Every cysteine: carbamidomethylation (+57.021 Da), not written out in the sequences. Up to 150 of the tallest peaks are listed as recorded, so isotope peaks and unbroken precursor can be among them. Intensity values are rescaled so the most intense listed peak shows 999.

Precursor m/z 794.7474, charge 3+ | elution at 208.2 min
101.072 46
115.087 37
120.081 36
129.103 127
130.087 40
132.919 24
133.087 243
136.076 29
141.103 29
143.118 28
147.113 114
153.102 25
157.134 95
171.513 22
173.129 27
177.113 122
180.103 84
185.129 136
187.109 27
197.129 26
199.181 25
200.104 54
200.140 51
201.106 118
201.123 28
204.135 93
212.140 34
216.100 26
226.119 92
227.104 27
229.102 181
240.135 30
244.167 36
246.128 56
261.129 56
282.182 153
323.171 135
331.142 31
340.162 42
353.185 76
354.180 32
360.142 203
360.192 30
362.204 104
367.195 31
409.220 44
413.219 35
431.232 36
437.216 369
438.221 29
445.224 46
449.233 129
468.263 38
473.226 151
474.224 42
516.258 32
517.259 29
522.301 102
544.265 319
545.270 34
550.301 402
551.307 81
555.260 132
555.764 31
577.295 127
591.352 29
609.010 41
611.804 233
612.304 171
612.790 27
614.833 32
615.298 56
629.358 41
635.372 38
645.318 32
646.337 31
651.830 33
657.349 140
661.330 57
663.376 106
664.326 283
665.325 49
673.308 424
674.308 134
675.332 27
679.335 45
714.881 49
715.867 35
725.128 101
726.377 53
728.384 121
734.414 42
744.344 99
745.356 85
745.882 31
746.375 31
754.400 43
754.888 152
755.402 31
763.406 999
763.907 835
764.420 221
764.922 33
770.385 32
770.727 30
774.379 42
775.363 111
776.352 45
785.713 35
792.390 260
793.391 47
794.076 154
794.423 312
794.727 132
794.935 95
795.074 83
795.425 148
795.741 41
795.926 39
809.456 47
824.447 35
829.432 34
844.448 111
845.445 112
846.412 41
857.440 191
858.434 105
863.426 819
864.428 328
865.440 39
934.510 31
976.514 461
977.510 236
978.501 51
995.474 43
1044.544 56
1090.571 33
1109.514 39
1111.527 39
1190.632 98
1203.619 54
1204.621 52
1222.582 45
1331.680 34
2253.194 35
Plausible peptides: {"ALPMMLAEPPQNLIAQSQSGTGK": "high, 99%"}
Calculated mass: 2381.2083 Da; Precursor error: +5.1 ppm; Matched intensity: 63%; Bonds covered: 19 of 22; Organism: Homo sapiens; Neutral mass: 2381.220 Da
Peak labels:
763.406: y15 2+
763.907: y15 2+ 13C
863.426: y9
976.514: y10
673.308: int(PMMLAE)
550.301: int(PPQNL)
437.216: int(PPQN)
864.428: y9 13C
544.265: b5
664.326: y7
792.390: y8
977.510: y10 13C
360.142: int(PMM)
857.440: b8
229.102: int(PM)
282.182: b3
754.888: y15-NH3 2+
473.226: int(LPMM)
657.349: b6
185.129: b2
323.171: int(PPQ)
674.308: int(PMMLAE) 13C
449.233: y5
129.103: y1-H2O
577.295: y6
728.384: b7
201.106: int(PM-CO)
147.113: y1
775.363: y8-NH3
362.204: y4
157.134: a2
204.135: y2
226.119: int(PQ)
551.307: int(PPQNL) 13C
1203.619: y12
200.104: int(AQ)
1204.621: y12 13C
665.325: y7 13C
714.881: y14 2+
793.391: y8 13C
101.072: Imm-Q
754.400: y15-H2O 2+
774.379: y8-H2O
340.162: int(PQN)
846.412: y9-NH3
629.358: a6
130.087: y1-NH3
431.232: y5-H2O
413.219: b4
1331.680: y13
545.270: b5 13C
829.432: a8
438.221: int(PPQN) 13C
187.109: y2-NH3
227.104: int(EP)
216.100: int(QS)

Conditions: This sample is of Homo sapiens origin. The sample: material: colorectal tissue, microdissected cells (FFPE); clinical group: cancer. How were the ions fragmented? By HCD.